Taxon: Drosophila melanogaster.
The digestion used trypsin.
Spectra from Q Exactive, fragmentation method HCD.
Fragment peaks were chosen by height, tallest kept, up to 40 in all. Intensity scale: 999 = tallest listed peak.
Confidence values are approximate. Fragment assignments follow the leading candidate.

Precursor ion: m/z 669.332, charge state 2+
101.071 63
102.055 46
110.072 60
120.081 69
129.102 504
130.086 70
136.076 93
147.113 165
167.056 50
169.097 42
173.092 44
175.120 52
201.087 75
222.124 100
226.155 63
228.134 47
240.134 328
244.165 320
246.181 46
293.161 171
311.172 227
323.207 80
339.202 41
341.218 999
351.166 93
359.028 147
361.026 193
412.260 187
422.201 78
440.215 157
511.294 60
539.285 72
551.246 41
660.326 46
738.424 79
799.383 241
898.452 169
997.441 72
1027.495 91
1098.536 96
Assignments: [(101.071, "immonium Q"), (102.055, "immonium E"), (129.102, "y1-H2O"), (130.086, "y1-NH3"), (147.113, "y1"), (169.097, "AP internal"), (173.092, "AE-CO internal"), (201.087, "AE internal"), (222.124, "b2-H2O"), (226.155, "y2-H2O"), (240.134, "b2"), (244.165, "y2"), (293.161, "b3-H2O"), (311.172, "b3"), (323.207, "y3-H2O"), (341.218, "y3"), (412.260, "y4"), (422.201, "b4-H2O"), (440.215, "b4"), (539.285, "b5"), (660.326, "prec-H2O^2"), (799.383, "y7"), (898.452, "y8"), (997.441, "b9"), (1027.495, "y9"), (1098.536, "y10")]
Peptide: (pyro)-QKAEVEEEAPPK 0.99
Elemental formula: C58H92N14O22
Calculated monoisotopic mass: 1336.6511 Da
Bonds covered: 8 of 11